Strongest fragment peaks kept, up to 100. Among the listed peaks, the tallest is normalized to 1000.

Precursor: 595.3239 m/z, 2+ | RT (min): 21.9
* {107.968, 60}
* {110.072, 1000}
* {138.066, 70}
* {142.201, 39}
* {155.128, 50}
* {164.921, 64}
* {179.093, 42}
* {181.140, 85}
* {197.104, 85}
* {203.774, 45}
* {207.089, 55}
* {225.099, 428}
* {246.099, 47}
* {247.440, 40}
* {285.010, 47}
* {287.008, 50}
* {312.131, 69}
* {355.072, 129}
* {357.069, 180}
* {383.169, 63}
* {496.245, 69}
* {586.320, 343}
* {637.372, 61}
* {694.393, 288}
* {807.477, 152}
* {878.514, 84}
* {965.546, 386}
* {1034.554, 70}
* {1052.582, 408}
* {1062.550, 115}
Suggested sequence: HSSALGGASLGAR[+6.0201], probability 99%
Modifications: a heavy SILAC label on R13 | Monoisotopic mass: 1188.6307 Da | Share of listed intensity explained: 77% | Cleavages seen: 7 of 12 | Observed mass: 1188.633 Da
Annotation: {"H immonium": 110.072, "y1": 181.140, "a2": 197.104, "b2-H2O": 207.089, "b2": 225.099, "b3": 312.131, "b4": 383.169, "b5": 496.245, "p-H2O(2+)": 586.320, "y7": 637.372, "y8": 694.393, "y9": 807.477, "y10": 878.514, "y11": 965.546, "y12": 1052.582}

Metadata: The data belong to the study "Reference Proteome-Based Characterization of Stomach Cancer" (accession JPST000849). Organism(s): Homo sapiens. Sample details: strain: SNU-16; material: cells; health: stomach cancer; fraction: fraction 6. Peptides were generated by digestion with trypsin. Recorded with HCD fragmentation (instrument: Q Exactive).